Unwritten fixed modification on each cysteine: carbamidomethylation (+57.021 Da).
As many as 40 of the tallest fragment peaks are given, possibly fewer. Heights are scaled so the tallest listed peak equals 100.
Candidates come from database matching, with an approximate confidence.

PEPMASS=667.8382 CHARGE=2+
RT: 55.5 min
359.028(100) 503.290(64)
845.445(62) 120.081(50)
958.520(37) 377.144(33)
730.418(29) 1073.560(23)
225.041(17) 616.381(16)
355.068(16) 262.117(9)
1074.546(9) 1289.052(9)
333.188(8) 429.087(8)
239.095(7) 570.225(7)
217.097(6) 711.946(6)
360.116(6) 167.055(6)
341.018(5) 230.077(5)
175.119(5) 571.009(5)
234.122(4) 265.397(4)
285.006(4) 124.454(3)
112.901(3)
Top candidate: FNDLDNIGLTGR
ID confidence: 99%
Modifications: none | Elemental formula: C57H91N17O20 | Calculated monoisotopic mass: 1333.6626 Da | Intensity explained: 62% | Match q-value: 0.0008 | Precursor neutral mass: 1333.662 Da | Order not shown by the fragments: F1-N2, G8-L9, T10-G11
Fragment ions: 120.081 = immonium F; 175.119 = y1; 230.077 = ND internal; 234.122 = a2; 262.117 = b2; 333.188 = y3; 360.116 = b3-NH3; 377.144 = b3; 503.290 = y5; 616.381 = y6; 730.418 = y7; 845.445 = y8; 958.520 = y9; 1073.560 = y10

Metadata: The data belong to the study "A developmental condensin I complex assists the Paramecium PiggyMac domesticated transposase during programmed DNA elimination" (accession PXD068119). Taxon: Paramecium tetraurelia. Proteins were proteolysed with trypsin. The instrument was timsTOF Pro 2.